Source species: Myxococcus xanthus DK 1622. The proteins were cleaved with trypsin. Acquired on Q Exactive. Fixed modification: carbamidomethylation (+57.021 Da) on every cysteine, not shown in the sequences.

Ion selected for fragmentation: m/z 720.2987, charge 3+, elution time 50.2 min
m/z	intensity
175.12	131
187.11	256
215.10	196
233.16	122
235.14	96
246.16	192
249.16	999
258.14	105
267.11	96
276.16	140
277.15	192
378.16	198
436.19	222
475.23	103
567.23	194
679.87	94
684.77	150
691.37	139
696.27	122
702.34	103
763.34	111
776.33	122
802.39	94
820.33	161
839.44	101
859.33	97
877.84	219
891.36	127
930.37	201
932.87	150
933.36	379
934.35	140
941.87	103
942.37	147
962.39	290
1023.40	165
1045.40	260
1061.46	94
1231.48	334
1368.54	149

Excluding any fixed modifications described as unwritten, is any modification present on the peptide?
No, none to report.

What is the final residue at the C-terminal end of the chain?
It is lysine (K).

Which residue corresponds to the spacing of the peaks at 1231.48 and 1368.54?
The observed gap, 137.06, agrees with the residue mass of histidine (H), 137.06.

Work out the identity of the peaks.
* 436.19 = y3
* 567.23 = y4
* 696.27 = y5
* 859.33 = y6
* 930.37 = y7
* 1045.40 = y8
* 1231.48 = y9
* 1368.54 = y10
* 684.77 = y10(2+)
* 820.33 = y13(2+)
* 877.84 = y14(2+)
* 941.87 = y15(2+)
* 1023.40 = y16(2+)
* 277.15 = b2
* 942.37 = b15(2+)
* 258.14 = y2-H2O
* 932.87 = y15-H2O(2+)
* 933.36 = b15-H2O(2+)
* 249.16 = a2

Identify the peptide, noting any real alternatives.
IYQDAEAHWDAYEMCEK - confident, 99%

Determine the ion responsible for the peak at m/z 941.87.
You are looking at y15(2+) at m/z 941.87, which corresponds to the last 15 residues (QDAEAHWDAYEMCEK), charge 2+.